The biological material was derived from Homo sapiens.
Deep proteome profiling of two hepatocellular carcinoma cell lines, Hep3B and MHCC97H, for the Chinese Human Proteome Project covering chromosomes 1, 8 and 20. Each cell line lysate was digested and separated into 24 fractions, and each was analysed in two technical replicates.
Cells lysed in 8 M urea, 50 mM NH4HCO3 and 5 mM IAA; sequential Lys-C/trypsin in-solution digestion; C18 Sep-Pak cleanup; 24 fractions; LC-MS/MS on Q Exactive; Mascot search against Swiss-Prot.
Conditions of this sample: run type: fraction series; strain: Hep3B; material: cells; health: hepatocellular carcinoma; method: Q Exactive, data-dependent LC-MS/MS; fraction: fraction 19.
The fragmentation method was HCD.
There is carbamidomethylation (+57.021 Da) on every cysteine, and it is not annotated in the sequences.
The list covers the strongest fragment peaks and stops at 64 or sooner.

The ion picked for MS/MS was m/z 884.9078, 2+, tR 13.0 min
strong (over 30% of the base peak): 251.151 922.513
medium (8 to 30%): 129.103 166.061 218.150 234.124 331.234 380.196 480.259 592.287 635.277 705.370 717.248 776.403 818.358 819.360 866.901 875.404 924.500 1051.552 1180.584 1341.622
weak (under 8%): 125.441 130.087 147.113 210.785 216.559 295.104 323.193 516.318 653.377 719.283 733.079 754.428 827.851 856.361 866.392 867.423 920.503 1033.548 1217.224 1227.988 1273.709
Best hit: IQ[Deamidated]EGCEEPATHNALAK (confidence 0.95)
Modifications: deamidation on Q2 | Formula: C73H117N21O28S | Protein's organism: Homo sapiens | Precursor neutral mass: 1767.801 Da | Order taken from the database: I1-C5, P8-A9, N12-A13
Annotation:
mz,ion
129.103,y1-H2O
130.087,y1-NH3
147.113,y1
218.150,y2
331.234,y3
516.318,y5
592.287,int(PATHNA)
653.377,y6
754.428,y7
819.360,y15-H2O++
922.513,y9
1033.548,y10-H2O
1051.552,y10
1180.584,y11